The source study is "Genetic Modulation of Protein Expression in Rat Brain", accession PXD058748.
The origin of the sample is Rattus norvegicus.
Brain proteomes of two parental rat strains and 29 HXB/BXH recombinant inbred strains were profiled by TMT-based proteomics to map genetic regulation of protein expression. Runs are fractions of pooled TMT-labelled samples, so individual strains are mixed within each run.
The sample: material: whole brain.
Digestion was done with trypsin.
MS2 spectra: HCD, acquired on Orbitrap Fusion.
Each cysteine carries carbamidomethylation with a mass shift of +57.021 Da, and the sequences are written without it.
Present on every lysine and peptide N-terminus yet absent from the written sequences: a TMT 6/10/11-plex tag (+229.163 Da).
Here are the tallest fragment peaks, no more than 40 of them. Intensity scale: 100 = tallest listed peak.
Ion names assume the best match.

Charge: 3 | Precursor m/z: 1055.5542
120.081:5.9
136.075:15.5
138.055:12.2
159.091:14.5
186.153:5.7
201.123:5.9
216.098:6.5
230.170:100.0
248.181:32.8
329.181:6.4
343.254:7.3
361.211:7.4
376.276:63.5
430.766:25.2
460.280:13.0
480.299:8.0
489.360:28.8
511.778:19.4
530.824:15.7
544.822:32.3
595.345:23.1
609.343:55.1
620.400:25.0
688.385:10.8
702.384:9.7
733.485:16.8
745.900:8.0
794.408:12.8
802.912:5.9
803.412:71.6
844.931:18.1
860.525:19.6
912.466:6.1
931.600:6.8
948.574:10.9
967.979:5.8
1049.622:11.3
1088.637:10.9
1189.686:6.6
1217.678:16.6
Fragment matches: [(136.08, "Imm-Y"), (159.09, "Imm-W"), (201.12, "internal TV"), (216.10, "internal SQ"), (230.17, "tag ion"), (329.18, "internal SQL"), (376.28, "y_1"), (430.77, "b_4^2"), (480.30, "b_5^2"), (489.36, "y_2"), (544.82, "b_6^2"), (609.34, "b_7^2"), (620.40, "y_3"), (702.38, "b_8^2"), (733.49, "y_4"), (745.90, "b_9^2"), (794.41, "b_10-18^2"), (803.41, "b_10^2"), (860.53, "b_4"), (948.57, "y_6"), (1049.62, "y_7"), (1088.64, "b_6"), (1189.69, "a_7"), (1217.68, "b_7")]
Suggested sequence: GKSEVEEWSDM(+15.99)YTVTSQLMLK 99%
Bond coverage: 13 of 20
Stretches of unproven order: G1-E4, M11-V14, S16-Q17